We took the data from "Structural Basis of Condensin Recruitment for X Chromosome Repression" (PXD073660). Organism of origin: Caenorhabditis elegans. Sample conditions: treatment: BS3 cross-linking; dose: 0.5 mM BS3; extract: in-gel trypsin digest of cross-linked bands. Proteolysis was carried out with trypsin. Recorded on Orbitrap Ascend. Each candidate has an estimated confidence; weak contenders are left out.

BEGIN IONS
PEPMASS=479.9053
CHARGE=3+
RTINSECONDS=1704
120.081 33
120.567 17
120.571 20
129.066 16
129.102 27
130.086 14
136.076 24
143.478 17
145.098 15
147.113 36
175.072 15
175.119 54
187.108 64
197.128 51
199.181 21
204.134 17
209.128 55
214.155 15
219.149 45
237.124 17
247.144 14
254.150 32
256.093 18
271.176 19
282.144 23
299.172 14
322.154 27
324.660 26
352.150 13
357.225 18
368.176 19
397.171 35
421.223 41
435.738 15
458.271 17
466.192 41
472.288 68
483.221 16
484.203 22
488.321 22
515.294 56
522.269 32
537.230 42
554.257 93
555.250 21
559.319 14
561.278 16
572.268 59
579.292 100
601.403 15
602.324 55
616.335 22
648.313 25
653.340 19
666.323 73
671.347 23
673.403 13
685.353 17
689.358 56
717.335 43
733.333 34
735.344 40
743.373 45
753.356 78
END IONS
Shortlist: {"(+57.02)-QIDSALSSGTVM(+15.99)R": 0.55, "QID(+57.02)SALSSGTVM(+15.99)R": 0.05, "anything else": 0.40}
Matched peaks for the first candidate:
m/z 175.072: SS internal
m/z 175.119: y1
m/z 271.176: a2
m/z 282.144: b2-NH3
m/z 299.172: b2
m/z 322.154: y2
m/z 324.660: y6-H2O++
m/z 357.225: y3-CH4SO
m/z 368.176: y7-H2O++
m/z 397.171: b3-NH3
m/z 421.223: y3
m/z 458.271: y4-CH4SO
m/z 483.221: b4-H2O
m/z 484.203: b4-NH3
m/z 515.294: y5-CH4SO
m/z 522.269: y4
m/z 554.257: b5-H2O
m/z 561.278: y5-H2O
m/z 572.268: b5
m/z 579.292: y5
m/z 602.324: y6-CH4SO
m/z 648.313: y6-H2O
m/z 666.323: y6
m/z 685.353: b6
m/z 689.358: y7-CH4SO
m/z 735.344: y7-H2O
m/z 753.356: y7